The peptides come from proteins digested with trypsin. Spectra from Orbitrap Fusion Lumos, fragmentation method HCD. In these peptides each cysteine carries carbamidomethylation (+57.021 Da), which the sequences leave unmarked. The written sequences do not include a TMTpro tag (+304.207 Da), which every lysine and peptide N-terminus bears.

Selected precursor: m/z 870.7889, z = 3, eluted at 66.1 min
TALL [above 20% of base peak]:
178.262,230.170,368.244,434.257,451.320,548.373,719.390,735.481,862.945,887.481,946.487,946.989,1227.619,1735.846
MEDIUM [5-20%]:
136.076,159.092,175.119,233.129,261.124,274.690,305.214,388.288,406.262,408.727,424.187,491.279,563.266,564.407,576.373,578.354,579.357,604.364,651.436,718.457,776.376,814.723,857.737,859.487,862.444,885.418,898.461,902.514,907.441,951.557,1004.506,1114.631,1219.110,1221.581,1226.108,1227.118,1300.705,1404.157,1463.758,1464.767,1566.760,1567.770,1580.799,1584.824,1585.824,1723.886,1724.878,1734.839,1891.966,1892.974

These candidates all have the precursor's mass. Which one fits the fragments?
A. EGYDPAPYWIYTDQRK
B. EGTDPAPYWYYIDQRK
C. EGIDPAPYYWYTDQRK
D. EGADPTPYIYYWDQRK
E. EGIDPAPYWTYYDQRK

C, which is EGIDPAPYYWYTDQRK.

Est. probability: 0.99
Matched peaks: {"b4": 719.390, "y12++ M+1": 946.989, "y1": 451.320, "y3": 735.481, "b6": 887.481, "y10++ M+1": 862.945, "y3++": 368.244, "b1": 434.257, "y12++": 946.487, "cleaved tag": 305.214, "Imm-Y": 136.076, "b3": 604.364, "b2": 491.279, "y10++": 862.444, "y10 M+1": 1724.878, "y12 M+1": 1892.974, "y7": 1300.705, "y10": 1723.886, "int(PY)": 261.124, "a3": 576.373, "y5": 951.557, "Imm-W": 159.092, "y8 M+1": 1464.767, "int(PY-CO)": 233.129, "int(PYY)": 424.187, "a1": 406.262, "y12": 1891.966, "a6": 859.487, "y3-NH3": 718.457, "y8": 1463.758}